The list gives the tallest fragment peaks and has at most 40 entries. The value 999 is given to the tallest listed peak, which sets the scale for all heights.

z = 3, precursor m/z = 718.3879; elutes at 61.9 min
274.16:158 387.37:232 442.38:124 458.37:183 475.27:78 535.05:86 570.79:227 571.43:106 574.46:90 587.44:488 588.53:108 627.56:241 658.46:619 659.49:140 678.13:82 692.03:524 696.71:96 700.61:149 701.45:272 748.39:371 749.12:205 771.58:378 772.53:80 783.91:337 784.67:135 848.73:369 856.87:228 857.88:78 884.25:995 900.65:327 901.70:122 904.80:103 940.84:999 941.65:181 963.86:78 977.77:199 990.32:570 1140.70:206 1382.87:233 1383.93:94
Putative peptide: LLSQPDTGEQALEIAEALVR [99%]
Formula: C93H157N25O33
Calculated monoisotopic mass: 2152.1376 Da
Intensity explained: 82%
Taxon: Bacillus subtilis
Neutral mass: 2152.142 Da
Stretches of unproven order: S3-Q4, P5-A11
Marked peaks:
940.84 → b(18)++
884.25 → b(17)++
658.46 → y(6)
990.32 → b(19)++
692.03 → b(13)++
587.44 → y(5)
771.58 → y(7)
748.39 → b(14)++
848.73 → b(16)++
783.91 → b(15)++
900.65 → y(8)
627.56 → b(12)++
1382.87 → b(13)
387.37 → y(3)
856.87 → y(16)++
570.79 → b(11)++
1140.70 → b(11)
458.37 → y(4)
274.16 → y(2)
659.49 → y(6) 13C
442.38 → b(4)
901.70 → y(8) 13C
588.53 → y(5) 13C
1383.93 → b(13) 13C
772.53 → y(7) 13C
963.86 → y(18)++

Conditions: The sample was prepared from Bacillus subtilis subsp. subtilis str. 168. Sample conditions: strain: 168 trp+; material: cells (intracellular proteins); extract: Arg-C digest; method: LTQ Orbitrap Elite, CID. Note that fragmentation was by CID. Fragments were measured at unit resolution, so match them within 0.5 m/z.